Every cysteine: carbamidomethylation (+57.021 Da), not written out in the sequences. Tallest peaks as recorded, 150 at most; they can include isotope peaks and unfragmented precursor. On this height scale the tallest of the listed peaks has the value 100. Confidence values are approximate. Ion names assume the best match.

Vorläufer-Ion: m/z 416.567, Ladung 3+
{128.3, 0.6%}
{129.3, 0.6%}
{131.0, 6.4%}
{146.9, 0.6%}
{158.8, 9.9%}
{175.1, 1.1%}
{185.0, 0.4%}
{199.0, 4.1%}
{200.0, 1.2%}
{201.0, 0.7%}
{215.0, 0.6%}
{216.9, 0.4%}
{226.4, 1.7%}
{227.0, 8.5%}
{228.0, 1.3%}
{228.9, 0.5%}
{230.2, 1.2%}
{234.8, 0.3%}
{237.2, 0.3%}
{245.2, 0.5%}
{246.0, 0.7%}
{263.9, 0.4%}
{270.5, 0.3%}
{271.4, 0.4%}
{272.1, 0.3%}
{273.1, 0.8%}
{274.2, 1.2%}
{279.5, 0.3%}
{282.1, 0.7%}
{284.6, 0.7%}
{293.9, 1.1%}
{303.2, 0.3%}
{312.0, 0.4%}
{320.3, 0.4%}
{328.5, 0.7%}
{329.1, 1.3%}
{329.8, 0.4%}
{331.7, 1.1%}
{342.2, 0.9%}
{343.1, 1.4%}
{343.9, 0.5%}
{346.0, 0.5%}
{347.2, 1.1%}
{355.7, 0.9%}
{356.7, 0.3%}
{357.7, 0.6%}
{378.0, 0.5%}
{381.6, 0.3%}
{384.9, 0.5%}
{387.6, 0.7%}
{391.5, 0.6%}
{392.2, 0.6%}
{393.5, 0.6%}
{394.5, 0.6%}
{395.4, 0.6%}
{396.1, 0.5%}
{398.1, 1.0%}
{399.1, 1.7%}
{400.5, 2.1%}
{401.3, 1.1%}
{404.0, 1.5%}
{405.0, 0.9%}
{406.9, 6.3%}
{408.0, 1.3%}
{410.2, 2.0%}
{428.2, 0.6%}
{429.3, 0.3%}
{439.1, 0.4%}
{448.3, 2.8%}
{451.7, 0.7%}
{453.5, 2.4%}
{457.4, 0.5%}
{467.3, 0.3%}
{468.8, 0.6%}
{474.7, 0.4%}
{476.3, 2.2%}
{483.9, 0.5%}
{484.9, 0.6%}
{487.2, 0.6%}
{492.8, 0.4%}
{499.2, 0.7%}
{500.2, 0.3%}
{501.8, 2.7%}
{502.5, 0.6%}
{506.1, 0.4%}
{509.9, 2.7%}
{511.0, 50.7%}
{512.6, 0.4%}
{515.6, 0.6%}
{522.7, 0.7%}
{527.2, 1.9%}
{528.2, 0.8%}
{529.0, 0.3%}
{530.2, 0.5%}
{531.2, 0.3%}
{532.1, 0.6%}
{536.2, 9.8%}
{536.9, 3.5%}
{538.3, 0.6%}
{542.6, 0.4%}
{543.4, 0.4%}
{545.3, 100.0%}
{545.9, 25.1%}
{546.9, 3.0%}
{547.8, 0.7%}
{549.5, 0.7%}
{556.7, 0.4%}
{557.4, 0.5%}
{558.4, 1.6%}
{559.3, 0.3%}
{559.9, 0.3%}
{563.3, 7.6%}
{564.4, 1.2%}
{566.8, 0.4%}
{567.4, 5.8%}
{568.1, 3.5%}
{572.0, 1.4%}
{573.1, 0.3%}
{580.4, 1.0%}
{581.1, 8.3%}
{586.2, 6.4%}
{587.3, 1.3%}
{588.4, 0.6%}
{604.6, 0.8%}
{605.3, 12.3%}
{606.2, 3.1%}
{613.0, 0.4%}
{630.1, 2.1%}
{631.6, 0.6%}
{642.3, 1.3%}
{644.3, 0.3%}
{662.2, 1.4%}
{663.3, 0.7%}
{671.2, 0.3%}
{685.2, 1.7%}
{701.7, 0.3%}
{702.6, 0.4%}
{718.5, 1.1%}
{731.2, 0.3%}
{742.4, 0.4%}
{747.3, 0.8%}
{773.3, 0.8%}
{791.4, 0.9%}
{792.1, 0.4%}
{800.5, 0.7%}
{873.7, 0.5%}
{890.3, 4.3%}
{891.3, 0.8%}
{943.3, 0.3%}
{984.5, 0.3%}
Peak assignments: 448.3 y4; 563.3 y5; 890.3 y8; 509.9 y9(2+); 545.3 y10(2+); 581.1 y11(2+); 158.8 b2; 586.2 b6; 400.5 b8(2+); 501.8 b10(2+); 536.2 y10-H2O(2+); 131.0 a2; 564.4 y5 M+1; 587.3 b6 M+1; 891.3 y8 M+1
Putative peptide: SAAKVEVDTTVK 99%
Elemental formula: C53H94N14O20; Monoisotopic mass: 1246.6769 Da; Bonds covered: 8 of 11; Organism: Akkermansia muciniphila; Neutral mass: 1246.679 Da; Residues the ladder does not order: V5-E6, V11-K12

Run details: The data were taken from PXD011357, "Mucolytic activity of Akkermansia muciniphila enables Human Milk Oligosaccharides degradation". Material from Akkermansia muciniphila ATCC BAA-835 was analysed. Cell pellets lysed in SDS/DTT buffer by sonication; 40 µg protein run on a Bis-Tris gel, each lane cut into 3 slices, in-gel trypsin digestion; nLC-MS/MS on LTQ-Orbitrap XL, MaxQuant label-free quantification. Digestion was done with trypsin. Peptides were fragmented with CID. The fragment scans are low resolution (about ±0.5 m/z).